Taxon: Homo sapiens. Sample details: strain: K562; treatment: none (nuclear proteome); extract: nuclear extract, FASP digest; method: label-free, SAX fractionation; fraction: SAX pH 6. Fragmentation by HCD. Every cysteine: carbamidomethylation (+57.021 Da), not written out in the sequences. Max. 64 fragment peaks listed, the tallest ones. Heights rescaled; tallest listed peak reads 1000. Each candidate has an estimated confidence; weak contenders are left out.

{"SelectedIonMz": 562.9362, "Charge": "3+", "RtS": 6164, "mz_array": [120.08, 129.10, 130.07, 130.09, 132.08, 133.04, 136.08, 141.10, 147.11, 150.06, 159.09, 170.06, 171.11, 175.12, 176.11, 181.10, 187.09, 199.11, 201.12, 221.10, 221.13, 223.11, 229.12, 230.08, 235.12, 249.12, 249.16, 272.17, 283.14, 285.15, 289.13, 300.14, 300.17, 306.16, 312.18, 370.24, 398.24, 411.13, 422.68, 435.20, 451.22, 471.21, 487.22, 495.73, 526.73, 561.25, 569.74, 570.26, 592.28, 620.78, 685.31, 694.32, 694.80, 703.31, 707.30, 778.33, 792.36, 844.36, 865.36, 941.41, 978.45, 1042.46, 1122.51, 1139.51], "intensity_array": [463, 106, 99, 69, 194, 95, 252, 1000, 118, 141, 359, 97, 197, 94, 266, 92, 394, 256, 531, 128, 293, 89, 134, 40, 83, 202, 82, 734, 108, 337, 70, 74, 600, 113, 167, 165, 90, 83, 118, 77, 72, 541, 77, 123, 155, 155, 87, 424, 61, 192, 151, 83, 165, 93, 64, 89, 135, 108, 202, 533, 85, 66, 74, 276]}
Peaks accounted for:
150.06	y1
221.10	y2
707.30	y6
844.36	y7
422.68	y7(2+)
941.41	y8
471.21	y8(2+)
1042.46	y9
1139.51	y10
570.26	y10(2+)
620.78	y11(2+)
694.32	y12(2+)
300.17	b2
561.25	y10-H2O(2+)
685.31	y12-H2O(2+)
272.17	a2
171.11	int(TP-CO)
181.10	int(TP-H2O)
199.11	int(TP)
221.13	int(FT-CO)
235.12	int(PH)
249.12	int(FT)
435.20	int(WFT)
592.28	int(PHNDK)
120.08	imm(F)
159.09	imm(W)
Likeliest peptide: LWFTPTPHNDKEAM
P(correct): 98%
PTMs: none; Explained intensity: 51%; Cleavages seen: 9 of 13; Precursor neutral mass: 1685.787 Da; Order taken from the database: L1-W2, N9-E12